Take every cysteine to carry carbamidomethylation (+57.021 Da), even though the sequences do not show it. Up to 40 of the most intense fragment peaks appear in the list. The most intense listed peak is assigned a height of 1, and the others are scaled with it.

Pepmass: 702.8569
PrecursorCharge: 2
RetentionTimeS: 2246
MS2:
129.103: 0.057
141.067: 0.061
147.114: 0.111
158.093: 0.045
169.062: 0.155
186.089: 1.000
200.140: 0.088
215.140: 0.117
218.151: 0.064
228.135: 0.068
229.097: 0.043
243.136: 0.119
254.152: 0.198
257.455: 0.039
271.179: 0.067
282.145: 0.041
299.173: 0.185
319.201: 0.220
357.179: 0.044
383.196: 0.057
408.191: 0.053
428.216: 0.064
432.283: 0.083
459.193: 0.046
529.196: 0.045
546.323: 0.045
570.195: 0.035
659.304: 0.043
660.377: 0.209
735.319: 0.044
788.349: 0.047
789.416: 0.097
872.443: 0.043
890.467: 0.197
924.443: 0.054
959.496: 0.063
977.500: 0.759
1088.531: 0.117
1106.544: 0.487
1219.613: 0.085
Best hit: ANIESTENNITAK
Confidence in the match: 99%
Mods: none
Theoretical neutral mass: 1403.6892 Da
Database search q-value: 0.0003
Residues whose order the peaks leave open: A1-N2
Ion assignments: y1+ at 147.114; y2+ at 218.151; y3+ at 319.201; y4+ at 432.283; y5+ at 546.323; y6+ at 660.377; y7+ at 789.416; y8+ at 890.467; y9+ at 977.500; y10+ at 1106.544; y11+ at 1219.613; b2+ at 186.089; b3+ at 299.173; b4+ at 428.216; y1-H2O+ at 129.103; y2-H2O+ at 200.140; y8-H2O+ at 872.443; y9-H2O+ at 959.496; y10-H2O+ at 1088.531; b2-NH3+ at 169.062; b3-NH3+ at 282.145; a2+ at 158.093; a3+ at 271.179; int IT at 215.140; int NI at 228.135; int NN at 229.097; int IE at 243.136; int NIE at 357.179

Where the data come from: The peptides result from digestion with trypsin. Data were collected with HCD fragmentation on Orbitrap Fusion Lumos.